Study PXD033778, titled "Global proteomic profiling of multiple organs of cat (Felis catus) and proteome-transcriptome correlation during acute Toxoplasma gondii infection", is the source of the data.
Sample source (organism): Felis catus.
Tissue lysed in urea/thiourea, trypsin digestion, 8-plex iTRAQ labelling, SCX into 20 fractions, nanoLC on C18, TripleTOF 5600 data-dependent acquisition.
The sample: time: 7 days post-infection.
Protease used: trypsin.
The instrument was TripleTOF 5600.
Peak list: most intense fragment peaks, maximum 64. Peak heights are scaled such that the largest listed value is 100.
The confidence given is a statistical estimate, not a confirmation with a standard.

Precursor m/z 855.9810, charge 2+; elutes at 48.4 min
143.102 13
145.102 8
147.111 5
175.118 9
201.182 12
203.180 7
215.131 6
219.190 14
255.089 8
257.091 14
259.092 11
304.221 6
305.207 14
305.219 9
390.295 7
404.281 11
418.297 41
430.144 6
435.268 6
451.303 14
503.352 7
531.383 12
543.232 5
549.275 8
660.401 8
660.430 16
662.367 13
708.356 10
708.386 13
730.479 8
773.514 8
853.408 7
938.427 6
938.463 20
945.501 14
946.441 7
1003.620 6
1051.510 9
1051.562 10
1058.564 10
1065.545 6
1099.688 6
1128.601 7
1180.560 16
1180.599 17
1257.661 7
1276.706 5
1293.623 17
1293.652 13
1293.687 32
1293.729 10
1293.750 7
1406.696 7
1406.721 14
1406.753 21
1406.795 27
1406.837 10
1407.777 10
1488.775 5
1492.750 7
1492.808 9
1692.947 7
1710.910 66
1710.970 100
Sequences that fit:
#1 [iTRAQ8plex]-LLEITEGSEFLR	high
Chemical formula: C70[13C]7H127N18[15N]O24; Intensity explained: 33%; Bonds covered: 7 of 11; Observed mass: 1709.947 Da
Matched peaks: 175.118 y1, 390.295 a1, 418.297 b1, 435.268 y3, 531.383 b2, 660.430 b3, 708.356 y6, 773.514 b4, 938.463 y8, 1051.562 y9, 1180.599 y10, 1276.706 b9, 1293.652 y11, 1710.970 precursor